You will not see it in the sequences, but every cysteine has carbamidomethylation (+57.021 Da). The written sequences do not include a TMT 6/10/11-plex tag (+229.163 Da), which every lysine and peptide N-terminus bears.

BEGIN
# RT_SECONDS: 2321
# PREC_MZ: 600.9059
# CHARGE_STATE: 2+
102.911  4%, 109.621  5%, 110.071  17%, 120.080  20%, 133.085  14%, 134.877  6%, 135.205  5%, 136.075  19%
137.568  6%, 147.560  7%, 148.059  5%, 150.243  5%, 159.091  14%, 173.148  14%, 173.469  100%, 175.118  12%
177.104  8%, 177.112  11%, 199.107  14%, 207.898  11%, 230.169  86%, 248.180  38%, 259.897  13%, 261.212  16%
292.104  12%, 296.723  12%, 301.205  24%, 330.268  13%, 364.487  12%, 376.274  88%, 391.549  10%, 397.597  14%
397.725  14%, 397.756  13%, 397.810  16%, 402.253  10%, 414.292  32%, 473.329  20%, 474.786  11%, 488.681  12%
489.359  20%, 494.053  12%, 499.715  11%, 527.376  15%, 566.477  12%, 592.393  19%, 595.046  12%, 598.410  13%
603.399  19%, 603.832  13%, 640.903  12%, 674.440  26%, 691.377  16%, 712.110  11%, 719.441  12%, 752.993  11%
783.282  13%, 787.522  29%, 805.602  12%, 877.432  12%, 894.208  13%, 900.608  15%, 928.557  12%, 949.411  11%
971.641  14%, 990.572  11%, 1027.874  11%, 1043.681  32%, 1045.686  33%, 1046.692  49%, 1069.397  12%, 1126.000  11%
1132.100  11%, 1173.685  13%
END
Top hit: ALIANIK
Confidence: 99%
PTMs: only the fixed ones; Elemental formula: C50[13C]8H103N11[15N]2O13; Calculated monoisotopic mass: 1199.8007 Da; Matched intensity: 29%; Backbone bonds with an ion: 6 of 6; Neutral mass: 1199.797 Da; Residues the ladder does not order: none
Peak identities:
376.274  y1
489.359  y2
603.399  y3
674.440  y4
787.522  y5
900.608  y6
301.205  b1
414.292  b2
527.376  b3
598.410  b4
592.393  p-NH3^2
230.169  intact tag

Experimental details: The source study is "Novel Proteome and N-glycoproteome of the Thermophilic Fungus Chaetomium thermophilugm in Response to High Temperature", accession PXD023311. The sample was prepared from Thermochaetoides thermophila. Experimental condition: strain: CGMCC 3.17990; material: mycelium; medium: CCM medium; time: 3 days growth; temperature: 30, 50 and 55 °C mixed in one TMT set; fraction: 12. Cleavage enzyme: trypsin. Fragment spectra were generated by HCD and measured on Q Exactive Plus.